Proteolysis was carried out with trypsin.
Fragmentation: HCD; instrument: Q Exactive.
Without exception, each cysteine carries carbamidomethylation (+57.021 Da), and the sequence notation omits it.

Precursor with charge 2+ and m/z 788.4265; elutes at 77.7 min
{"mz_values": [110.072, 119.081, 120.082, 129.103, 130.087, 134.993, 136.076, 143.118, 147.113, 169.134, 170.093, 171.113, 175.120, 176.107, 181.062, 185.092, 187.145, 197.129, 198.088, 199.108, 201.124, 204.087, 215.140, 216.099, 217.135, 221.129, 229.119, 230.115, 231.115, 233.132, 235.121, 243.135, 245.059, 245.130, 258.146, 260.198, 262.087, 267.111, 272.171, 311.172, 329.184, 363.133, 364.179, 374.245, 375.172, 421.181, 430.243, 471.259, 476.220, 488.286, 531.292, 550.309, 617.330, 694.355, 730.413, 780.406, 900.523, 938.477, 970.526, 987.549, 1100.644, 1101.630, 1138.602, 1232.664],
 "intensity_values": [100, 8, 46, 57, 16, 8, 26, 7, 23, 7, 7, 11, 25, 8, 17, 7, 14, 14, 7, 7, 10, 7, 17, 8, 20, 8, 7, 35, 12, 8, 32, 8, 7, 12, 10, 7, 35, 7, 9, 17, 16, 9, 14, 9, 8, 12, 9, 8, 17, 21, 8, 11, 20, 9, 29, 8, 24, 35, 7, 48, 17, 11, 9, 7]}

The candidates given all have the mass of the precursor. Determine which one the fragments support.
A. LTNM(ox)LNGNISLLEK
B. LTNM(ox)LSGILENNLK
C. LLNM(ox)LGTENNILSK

Choice B (LTNM(ox)LSGILENNLK). The b and y ion matches total 6 for A, 12 for B and 1 for C.

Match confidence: confident, 99%
Assigned peaks:
- 129.103: y1-H2O
- 987.549: y9
- 730.413: y6
- 900.523: y8
- 147.113: y1
- 488.286: y4
- 617.330: y5
- 476.220: b4
- 311.172: b3-H2O
- 1100.644: y10
- 215.140: b2
- 329.184: b3
- 130.087: y1-NH3
- 197.129: b2-H2O
- 187.145: a2
- 258.146: int. LSG
- 363.133: int. TNM(ox)
- 374.245: y3
- 375.172: int. NM(ox)L
- 471.259: y4-NH3
- 970.526: y9-NH3
- 260.198: y2